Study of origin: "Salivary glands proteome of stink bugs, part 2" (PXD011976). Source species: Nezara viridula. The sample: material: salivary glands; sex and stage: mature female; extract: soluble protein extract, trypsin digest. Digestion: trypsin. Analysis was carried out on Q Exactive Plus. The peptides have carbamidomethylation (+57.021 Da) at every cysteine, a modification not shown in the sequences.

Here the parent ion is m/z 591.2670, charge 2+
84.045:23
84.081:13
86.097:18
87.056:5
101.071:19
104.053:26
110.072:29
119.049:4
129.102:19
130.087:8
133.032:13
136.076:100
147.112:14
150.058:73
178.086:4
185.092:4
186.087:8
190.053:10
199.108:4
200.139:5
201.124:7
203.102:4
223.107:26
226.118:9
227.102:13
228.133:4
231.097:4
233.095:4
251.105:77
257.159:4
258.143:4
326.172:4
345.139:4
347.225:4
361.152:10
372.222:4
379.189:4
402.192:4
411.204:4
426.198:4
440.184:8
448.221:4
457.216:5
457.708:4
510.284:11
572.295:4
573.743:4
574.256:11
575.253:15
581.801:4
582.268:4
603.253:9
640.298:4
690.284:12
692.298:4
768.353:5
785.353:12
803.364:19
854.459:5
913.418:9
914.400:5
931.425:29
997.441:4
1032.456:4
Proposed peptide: YSNTHSLQTM
Confidence: almost certain, 99%
Formula: C49H76N14O18S; Theoretical neutral mass: 1180.5183 Da; Mass error: +1.0 ppm; Intensity explained: 69%; Bond coverage: 6 of 9; Measured neutral mass: 1180.519 Da; Termini: one end was not made by the enzyme; Order not fixed by the main ion series: Y1-S2, N3-H5
Assigned peaks: y1 150.058; b2 251.105; b5 603.253; b6 690.284; b7 803.364; b7^2 402.192; b8 931.425; b9 1032.456; y3-H2O 361.152; b2-H2O 233.095; b7-H2O 785.353; b8-H2O 913.418; b8-NH3 914.400; b8-H2O^2 457.216; b8-NH3^2 457.708; a2 223.107; a5 575.253; p-H2O^2 582.268; int. SL 201.124; imm. Q-NH3 84.045; imm. L/I 86.097; imm. N 87.056; imm. Q 101.071; imm. M 104.053; imm. H 110.072; imm. Y 136.076